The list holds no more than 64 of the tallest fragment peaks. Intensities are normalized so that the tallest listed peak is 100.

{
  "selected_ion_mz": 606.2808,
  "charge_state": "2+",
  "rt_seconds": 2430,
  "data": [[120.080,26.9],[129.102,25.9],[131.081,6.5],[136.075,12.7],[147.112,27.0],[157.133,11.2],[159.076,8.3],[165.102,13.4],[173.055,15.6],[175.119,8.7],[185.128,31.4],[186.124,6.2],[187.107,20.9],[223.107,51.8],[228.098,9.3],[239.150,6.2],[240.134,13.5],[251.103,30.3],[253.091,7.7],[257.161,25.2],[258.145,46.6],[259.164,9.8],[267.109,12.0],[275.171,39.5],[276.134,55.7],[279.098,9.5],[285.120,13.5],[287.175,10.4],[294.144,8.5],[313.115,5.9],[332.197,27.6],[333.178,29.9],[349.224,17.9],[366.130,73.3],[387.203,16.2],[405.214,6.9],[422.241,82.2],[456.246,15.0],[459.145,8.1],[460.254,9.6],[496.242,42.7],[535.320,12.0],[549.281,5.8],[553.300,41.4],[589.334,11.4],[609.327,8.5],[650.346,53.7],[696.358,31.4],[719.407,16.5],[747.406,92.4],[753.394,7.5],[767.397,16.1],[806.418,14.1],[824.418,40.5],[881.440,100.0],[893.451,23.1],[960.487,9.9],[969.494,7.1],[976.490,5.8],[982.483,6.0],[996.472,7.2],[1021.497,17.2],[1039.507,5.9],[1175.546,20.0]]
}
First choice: GDGTGGASIYGEK - secure
Modifications: none | Elemental formula: C50H78N14O21 | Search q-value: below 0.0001 | Precursor neutral mass: 1210.547 Da
Peaks accounted for:
129.102 → y1-H2O
136.075 → Imm-Y
147.112 → y1
173.055 → b2
258.145 → y2-H2O
313.115 → b4-H2O
333.178 → y3
496.242 → y4
609.327 → y5
696.358 → y6
767.397 → y7
824.418 → y8
881.440 → y9
982.483 → y10
1021.497 → y11-H2O
1039.507 → y11

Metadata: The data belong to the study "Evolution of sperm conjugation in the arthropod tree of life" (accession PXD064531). Conditions of this sample: organism: Cuerna striata; material: spermatostyles (pooled from several males); extract: SDS-PAGE gel slice, in-gel tryptic digest; fraction: gel slice 4. Protease: trypsin. The mass spectrometer used for acquisition was Orbitrap Fusion Lumos.